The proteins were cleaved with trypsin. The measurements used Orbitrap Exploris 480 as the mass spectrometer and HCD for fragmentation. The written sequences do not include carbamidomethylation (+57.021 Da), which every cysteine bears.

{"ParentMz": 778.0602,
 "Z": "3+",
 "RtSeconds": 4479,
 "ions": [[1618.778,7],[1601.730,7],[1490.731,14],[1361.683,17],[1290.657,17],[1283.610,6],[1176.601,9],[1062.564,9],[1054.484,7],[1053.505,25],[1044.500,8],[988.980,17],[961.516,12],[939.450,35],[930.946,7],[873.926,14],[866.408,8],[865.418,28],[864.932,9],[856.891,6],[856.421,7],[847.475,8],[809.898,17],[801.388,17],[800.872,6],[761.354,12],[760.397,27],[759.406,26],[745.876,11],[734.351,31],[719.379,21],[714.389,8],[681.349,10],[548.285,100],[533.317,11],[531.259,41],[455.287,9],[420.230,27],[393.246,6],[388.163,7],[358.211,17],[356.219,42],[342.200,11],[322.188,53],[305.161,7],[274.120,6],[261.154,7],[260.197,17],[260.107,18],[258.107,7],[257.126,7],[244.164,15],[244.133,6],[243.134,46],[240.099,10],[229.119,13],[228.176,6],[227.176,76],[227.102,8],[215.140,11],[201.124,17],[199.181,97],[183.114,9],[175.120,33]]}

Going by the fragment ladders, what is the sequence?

The precursor ion (m/z 778.0602, charge 3+) has a neutral mass of 2331.159 Da.

The y series is read from the C-terminus and starts from water plus a proton (19.018):
y2 260.197: +241.179 = a gap consistent with K + L/I
y3 420.230: +160.033 = C(+57.02)
y4 533.317: +113.087 = L/I
y ion 719.379: +186.062 = a gap consistent with W, or A + D, or E + G
y ion 847.475: +128.096 = K
y ion 961.516: +114.041 = N
y ion 1062.564: +101.048 = T
y ion 1176.601: +114.037 = N
y ion 1290.657: +114.056 = N
y ion 1361.683: +71.026 = A
y ion 1490.731: +129.048 = E
y ion 1618.778: +128.047 = Q
Delta mass, final y ion to intact peptide (MH+): 713.39 = a gap, not read here

b series from the N-terminal end, starting value H+ (1.007):
b2 227.176: +226.169 = a gap consistent with L/I + L/I
b3 356.219: +129.043 = E
b4 455.287: +99.068 = V
b6 714.389: +259.102 = a gap consistent with C(+57.02) + V, or M + Q

The steps fix {226.169}EV{259.102}QEANNTNK{186.062}LC{241.179}, where a mass stands for residues that they leave open. Each L may be isoleucine.

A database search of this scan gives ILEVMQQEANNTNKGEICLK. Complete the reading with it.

The gap of 226.169 is IL, calculated 226.168.
The gap of 259.102 is MQ, calculated 259.099.
The gap of 186.062 is GE, calculated 186.064.
The gap of 241.179 is LK, calculated 241.179.
Its calculated mass is 2331.156 Da, and the precursor gives 2331.159.

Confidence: 0.99
Fragment annotation:
- a2, 199.181
- internal EV-CO, 201.124
- internal LE-CO, 215.140
- b2, 227.176
- internal EV, 229.119
- internal QE-H2O, 240.099
- internal LE, 243.134
- internal QQ, 257.126
- internal QE, 258.107
- internal MQ, 260.107
- y2, 260.197
- b3, 356.219
- internal MQQ, 388.163
- y3, 420.230
- b4, 455.287
- y4, 533.317
- y12++, 681.349
- b6, 714.389
- y6, 719.379
- y13++, 745.876
- y14-NH3++, 801.388
- y14++, 809.898
- y7, 847.475
- y15-H2O++, 864.932
- y15-NH3++, 865.418
- y15++, 873.926
- y16-NH3++, 930.946
- y16++, 939.450
- y8, 961.516
- y17++, 988.980
- y18-H2O++, 1044.500
- y18++, 1053.505
- y9, 1062.564
- y10, 1176.601
- y11, 1290.657
- y12, 1361.683
- y13, 1490.731
- y14, 1618.778